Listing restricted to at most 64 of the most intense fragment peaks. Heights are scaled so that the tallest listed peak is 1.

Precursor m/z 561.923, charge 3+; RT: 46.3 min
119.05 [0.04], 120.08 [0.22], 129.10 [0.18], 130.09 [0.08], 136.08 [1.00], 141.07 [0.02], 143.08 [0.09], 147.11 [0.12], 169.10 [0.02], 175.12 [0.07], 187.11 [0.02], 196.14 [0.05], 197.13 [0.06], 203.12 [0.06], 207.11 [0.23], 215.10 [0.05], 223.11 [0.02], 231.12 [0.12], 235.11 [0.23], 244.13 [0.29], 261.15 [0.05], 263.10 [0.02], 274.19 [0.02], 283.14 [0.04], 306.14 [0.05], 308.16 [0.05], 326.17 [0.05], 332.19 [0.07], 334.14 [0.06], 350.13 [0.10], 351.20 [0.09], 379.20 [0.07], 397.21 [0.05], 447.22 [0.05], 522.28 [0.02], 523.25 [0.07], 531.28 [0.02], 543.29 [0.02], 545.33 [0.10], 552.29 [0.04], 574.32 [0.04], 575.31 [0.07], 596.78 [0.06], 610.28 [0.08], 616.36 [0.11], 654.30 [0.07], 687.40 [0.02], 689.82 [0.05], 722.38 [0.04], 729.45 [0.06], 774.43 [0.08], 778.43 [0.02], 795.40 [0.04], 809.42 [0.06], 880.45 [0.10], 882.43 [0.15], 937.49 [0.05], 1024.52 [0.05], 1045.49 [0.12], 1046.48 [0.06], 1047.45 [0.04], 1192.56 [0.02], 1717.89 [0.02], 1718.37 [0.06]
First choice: AAYADFYSK[Carbamidomethyl]YDANK
Match probability: 75%
Precursor neutral mass: 1682.747 Da
Fragment annotation:
119.05 [0.04] ?, 120.08 [0.22] immonium F, 129.10 [0.18] y1-H2O, 130.09 [0.08] y1-NH3, 136.08 [1.00] immonium Y, 141.07 [0.02] ?, 143.08 [0.09] b2, 147.11 [0.12] y1, 169.10 [0.02] ?, 175.12 [0.07] ?, 187.11 [0.02] ?, 196.14 [0.05] ?, 197.13 [0.06] ?, 203.12 [0.06] ?, 207.11 [0.23] internal AY-CO, 215.10 [0.05] ?, 223.11 [0.02] ?, 231.12 [0.12] ?, 235.11 [0.23] internal AY, 244.13 [0.29] y2-NH3, 261.15 [0.05] y2, 263.10 [0.02] internal DF, 274.19 [0.02] ?, 283.14 [0.04] ?, 306.14 [0.05] b3, 308.16 [0.05] ?, 326.17 [0.05] ?, 332.19 [0.07] y3, 334.14 [0.06] internal ADF, 350.13 [0.10] internal YAD, 351.20 [0.09] ?, 379.20 [0.07] ?, 397.21 [0.05] ?, 447.22 [0.05] y4, 522.28 [0.02] ?, 523.25 [0.07] y8²⁺, 531.28 [0.02] ?, 543.29 [0.02] ?, 545.33 [0.10] ?, 552.29 [0.04] ?, 574.32 [0.04] ?, 575.31 [0.07] ?, 596.78 [0.06] y9²⁺, 610.28 [0.08] y5, 616.36 [0.11] ?, 654.30 [0.07] y10²⁺, 687.40 [0.02] ?, 689.82 [0.05] y11²⁺, 722.38 [0.04] ?, 729.45 [0.06] ?, 774.43 [0.08] ?, 778.43 [0.02] ?, 795.40 [0.04] y6, 809.42 [0.06] ?, 880.45 [0.10] ?, 882.43 [0.15] y7, 937.49 [0.05] ?, 1024.52 [0.05] ?, 1045.49 [0.12] y8, 1046.48 [0.06] ?, 1047.45 [0.04] ?, 1192.56 [0.02] y9, 1717.89 [0.02] ?, 1718.37 [0.06] ?

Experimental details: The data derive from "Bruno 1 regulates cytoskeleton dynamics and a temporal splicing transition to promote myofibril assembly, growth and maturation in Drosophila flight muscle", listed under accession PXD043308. Organism(s): Drosophila melanogaster. Experimental condition: material: flight muscle. Digestion: trypsin. For these measurements the instrument was Q Exactive HF and fragmentation was done by HCD.